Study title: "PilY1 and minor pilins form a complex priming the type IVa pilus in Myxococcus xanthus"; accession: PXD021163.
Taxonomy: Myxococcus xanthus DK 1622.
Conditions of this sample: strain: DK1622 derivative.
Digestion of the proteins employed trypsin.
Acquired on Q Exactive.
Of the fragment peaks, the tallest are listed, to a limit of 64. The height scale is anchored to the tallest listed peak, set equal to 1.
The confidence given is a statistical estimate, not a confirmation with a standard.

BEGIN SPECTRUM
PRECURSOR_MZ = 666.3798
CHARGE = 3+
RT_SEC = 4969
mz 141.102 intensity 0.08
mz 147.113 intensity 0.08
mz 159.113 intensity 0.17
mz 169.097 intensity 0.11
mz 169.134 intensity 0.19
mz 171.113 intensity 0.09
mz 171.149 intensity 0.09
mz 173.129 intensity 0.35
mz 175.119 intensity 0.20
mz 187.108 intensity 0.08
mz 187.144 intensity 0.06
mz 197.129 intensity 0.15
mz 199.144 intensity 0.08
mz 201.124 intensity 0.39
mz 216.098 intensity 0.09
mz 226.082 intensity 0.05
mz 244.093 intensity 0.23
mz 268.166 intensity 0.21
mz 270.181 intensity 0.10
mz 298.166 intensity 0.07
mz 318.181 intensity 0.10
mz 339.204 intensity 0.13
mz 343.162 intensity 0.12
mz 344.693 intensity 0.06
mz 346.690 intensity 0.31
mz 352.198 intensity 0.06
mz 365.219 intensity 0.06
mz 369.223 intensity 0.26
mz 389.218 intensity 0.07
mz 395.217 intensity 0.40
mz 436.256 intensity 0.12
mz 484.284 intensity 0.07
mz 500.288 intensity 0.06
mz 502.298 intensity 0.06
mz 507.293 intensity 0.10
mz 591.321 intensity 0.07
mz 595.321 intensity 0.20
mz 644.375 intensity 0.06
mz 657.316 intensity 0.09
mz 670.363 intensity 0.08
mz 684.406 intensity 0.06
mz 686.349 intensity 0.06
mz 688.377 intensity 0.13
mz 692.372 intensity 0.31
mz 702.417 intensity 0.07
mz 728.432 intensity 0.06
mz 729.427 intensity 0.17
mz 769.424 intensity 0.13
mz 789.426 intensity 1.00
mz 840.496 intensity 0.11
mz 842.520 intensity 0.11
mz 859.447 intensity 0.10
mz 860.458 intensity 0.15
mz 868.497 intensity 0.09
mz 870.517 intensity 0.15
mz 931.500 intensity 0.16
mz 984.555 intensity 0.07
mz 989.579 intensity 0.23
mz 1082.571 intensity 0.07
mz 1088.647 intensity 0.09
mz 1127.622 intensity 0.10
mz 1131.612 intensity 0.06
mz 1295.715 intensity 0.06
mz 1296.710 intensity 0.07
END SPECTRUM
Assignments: internal-AP-CO = 141.102 | internal-AP = 169.097 | internal-PV-CO = 169.134 | internal-IG = 171.113 | a2 = 173.129 | y1 = 175.119 | internal-PV = 197.129 | b2 = 201.124 | internal-APV = 268.166 | internal-VIG = 270.181 | y5^2 = 298.166 | internal-IGF = 318.181 | internal-APVA = 339.204 | y6^2 = 346.690 | y3-NH3 = 352.198 | internal-PAPV = 365.219 | y3 = 369.223 | internal-GFIA = 389.218 | y7^2 = 395.217 | internal-PAPVA = 436.256 | b5-H2O = 500.288 | internal-PAPVAA = 507.293 | y12-NH3^2 = 591.321 | y5 = 595.321 | b7-H2O = 684.406 | y6 = 692.372 | b7 = 702.417 | y7 = 789.426 | y8 = 860.458 | y9 = 931.500 | y11 = 1127.622 | y13 = 1295.715 | y13 iso1 = 1296.710
Peptide call: TVIGFIAPAPVAAPPPEPPR (prob. 0.99)
Matched intensity: 65% | Bond coverage: 10 of 19 | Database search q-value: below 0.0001 | From protein: Response regulator FrzS (frzS, Q1D4U9) | Taxon: Myxococcus xanthus | Precursor neutral mass: 1996.118 Da
Apparently also in the isolation window: GRVEVEVVFSGPVDIAAVR [z=3] - y6 = 644.375 | b7 = 769.424 | y8 = 840.496 | y10 = 984.555 | y11 = 1131.612